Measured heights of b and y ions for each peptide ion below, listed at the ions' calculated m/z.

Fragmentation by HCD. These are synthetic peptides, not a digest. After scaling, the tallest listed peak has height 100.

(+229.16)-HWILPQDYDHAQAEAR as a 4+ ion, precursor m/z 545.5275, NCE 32
175.1190   8.0 = y1
246.1561   14.0 = y2
277.1579   27.0 = b2²⁺
333.6999   24.0 = b3²⁺
367.2291   34.0 = b1
375.1987   2.0 = y3
390.2419   7.0 = b4²⁺
391.6988   3.0 = y7²⁺
446.2358   9.0 = y4
449.2123   2.0 = y8²⁺
467.5445   37.0 = y12³⁺
505.2392   4.0 = y13³⁺
530.7440   4.0 = y9²⁺
553.3084   51.0 = b2
574.2944   11.0 = y5
588.2574   15.0 = y10²⁺
645.3315   17.0 = y6
652.2867   13.0 = y11²⁺
666.3925   45.0 = b3
699.3562   11.0 = b9²⁺
700.8131   100.0 = y12²⁺
757.3552   12.0 = y13²⁺
779.4766   16.0 = b4
782.3904   14.0 = y7
813.8972   1.0 = y14²⁺
897.4173   7.0 = y8
1060.4806   5.0 = y9
1175.5076   12.0 = y10
1303.5662   2.0 = y11

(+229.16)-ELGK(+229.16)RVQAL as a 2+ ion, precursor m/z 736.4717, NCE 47
132.1019   6.0 = y1
203.1390   2.0 = y2
359.2128   100.0 = b1
443.7917   6.0 = b4²⁺
472.2969   32.0 = b2
500.8269   22.0 = y7²⁺
521.8423   9.0 = b5²⁺
529.3184   19.0 = b3
557.3689   9.0 = y8²⁺
571.3765   6.0 = b6²⁺
586.3671   8.0 = y5
635.4058   5.0 = b7²⁺
886.5762   8.0 = b4
943.6250   6.0 = y6
1000.6465   10.0 = y7
1113.7306   14.0 = y8

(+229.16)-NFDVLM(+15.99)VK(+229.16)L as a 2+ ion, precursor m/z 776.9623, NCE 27
344.2131   32.0 = b1
489.3598   29.0 = y2
491.2816   24.0 = b2
588.4282   13.0 = y3
606.3085   100.0 = b3
705.3769   27.0 = b4
711.4150   60.0 = b8²⁺
735.4636   16.0 = y4
818.4610   20.0 = b5
848.5477   14.0 = y5
947.6161   42.0 = y6
965.4964   11.0 = b6
1062.6431   12.0 = y7
1064.5648   7.0 = b7
1209.7114   8.0 = y8

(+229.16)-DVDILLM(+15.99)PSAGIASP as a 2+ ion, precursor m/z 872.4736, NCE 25
116.0706   5.0 = y1
203.1026   11.0 = y2
274.1397   2.0 = y3
559.2925   4.0 = b3
672.3766   9.0 = b4
699.3672   15.0 = y8
785.4606   15.0 = b5
846.4026   2.0 = y9
898.5447   36.0 = b6
1045.5801   100.0 = b7
1229.6649   4.0 = b9
1300.7020   4.0 = b10
1357.7235   6.0 = b11
1470.8075   4.0 = b12
1541.8446   3.0 = b13

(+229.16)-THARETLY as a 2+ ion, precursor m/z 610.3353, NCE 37
182.0812   36.1 = y1
295.1652   29.5 = y2
331.2179   59.0 = b1
348.2112   63.9 = b4²⁺
412.7325   55.8 = b5²⁺
445.2299   9.8 = y7²⁺
463.2563   86.9 = b6²⁺
468.2768   52.4 = b2
519.7983   100.0 = b7²⁺
539.3139   29.5 = b3
681.3566   9.8 = y5
752.3937   27.9 = y6
889.4526   60.6 = y7

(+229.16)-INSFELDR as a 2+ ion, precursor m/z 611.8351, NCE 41
175.1190   100.0 = y1
290.1459   7.0 = y2
343.2543   17.0 = b1
403.2299   17.0 = y3
457.2972   16.0 = b2
532.2725   4.0 = y4
544.3292   34.0 = b3
679.3409   4.0 = y5
691.3976   21.0 = b4
766.3730   7.0 = y6
820.4402   29.0 = b5
880.4159   15.0 = y7
933.5243   3.0 = b6
1048.5513   11.0 = b7